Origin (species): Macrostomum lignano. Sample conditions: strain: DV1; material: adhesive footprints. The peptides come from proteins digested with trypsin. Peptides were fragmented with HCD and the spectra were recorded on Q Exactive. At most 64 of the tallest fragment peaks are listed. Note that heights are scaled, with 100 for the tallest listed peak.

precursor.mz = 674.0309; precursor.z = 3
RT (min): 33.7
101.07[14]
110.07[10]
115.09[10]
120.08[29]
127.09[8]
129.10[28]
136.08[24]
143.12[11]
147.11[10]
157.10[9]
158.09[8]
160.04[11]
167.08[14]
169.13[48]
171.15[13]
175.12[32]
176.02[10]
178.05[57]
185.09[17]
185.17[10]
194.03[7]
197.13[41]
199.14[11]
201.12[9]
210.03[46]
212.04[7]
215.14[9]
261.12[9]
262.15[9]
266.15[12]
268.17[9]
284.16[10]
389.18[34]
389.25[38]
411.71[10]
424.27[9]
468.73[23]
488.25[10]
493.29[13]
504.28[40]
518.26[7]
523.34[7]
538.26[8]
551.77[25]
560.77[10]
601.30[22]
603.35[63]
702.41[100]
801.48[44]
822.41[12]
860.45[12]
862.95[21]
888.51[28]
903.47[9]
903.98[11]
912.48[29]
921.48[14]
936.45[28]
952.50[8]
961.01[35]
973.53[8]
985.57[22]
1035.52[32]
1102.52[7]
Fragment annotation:
mz,ion
157.10,int. PS-CO
158.09,y1-NH3
167.08,int. PS-H2O
169.13,a2
171.15,int. VV-CO
175.12,y1
185.09,int. PS
197.13,b2
199.14,int. VV
215.14,int. LT
266.15,int. PSV-H2O
268.17,int. PVA
284.16,int. PSV
389.25,y3
424.27,int. PVAR
493.29,y9²⁺
504.28,y4
518.26,b10²⁺
523.34,b5
601.30,b12-H2O²⁺
603.35,y5
702.41,y6
801.48,y7
862.95,y16²⁺
888.51,y8
903.47,b9-H2O
903.98,y17-NH3²⁺
912.48,y17²⁺
921.48,b9
952.50,y18-NH3²⁺
961.01,y18²⁺
985.57,y9
1035.52,b10
Candidate: VPVARPGEDNPSVVVDLTR
ID confidence: 0.99
Other possibilities: nothing close
Modifications: none; Chemical formula: C87H146N26O29; Cleavages seen: 13 of 18; Observed mass: 2019.071 Da; Residues whose order the peaks leave open: A4-R5, P6-D9, L17-T18